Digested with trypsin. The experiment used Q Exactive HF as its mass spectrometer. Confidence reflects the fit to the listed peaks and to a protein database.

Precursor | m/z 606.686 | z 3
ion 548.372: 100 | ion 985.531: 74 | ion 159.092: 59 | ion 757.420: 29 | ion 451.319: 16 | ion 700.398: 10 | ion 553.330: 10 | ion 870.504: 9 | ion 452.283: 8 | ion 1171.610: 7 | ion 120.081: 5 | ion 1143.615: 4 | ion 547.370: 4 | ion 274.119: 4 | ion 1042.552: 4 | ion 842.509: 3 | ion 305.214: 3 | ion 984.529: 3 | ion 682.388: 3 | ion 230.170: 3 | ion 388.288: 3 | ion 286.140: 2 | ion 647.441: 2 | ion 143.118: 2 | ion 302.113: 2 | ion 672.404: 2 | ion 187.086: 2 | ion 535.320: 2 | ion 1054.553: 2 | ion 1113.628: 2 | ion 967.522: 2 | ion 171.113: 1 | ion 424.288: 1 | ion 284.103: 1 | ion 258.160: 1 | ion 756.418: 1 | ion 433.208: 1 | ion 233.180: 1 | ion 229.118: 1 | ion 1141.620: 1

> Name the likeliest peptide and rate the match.
(tmtpro)-FTFGLDWVPK(tmtpro) 99%

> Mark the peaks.
imm(F) at 120.08, internal GL-CO at 143.12, imm(W) at 159.09, internal GL at 171.11, internal LD at 229.12, internal DW-CO at 274.12, internal GLD at 286.14, internal DW at 302.11, tag ion at 305.21, a1 at 424.29, internal FGLD at 433.21, y1 at 451.32, b1 at 452.28, b2-H2O at 535.32, y2 at 548.37, b2 at 553.33, y3 at 647.44, a3 at 672.40, b3-H2O at 682.39, b3 at 700.40, b4 at 757.42, a5 at 842.51, b5 at 870.50, b6-H2O at 967.52, b6 at 985.53, a7 at 1143.62, b7 at 1171.61

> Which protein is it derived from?
Ubiquitin carboxyl-terminal hydrolase (Usp5, A6ILL7), residues 576 to 585.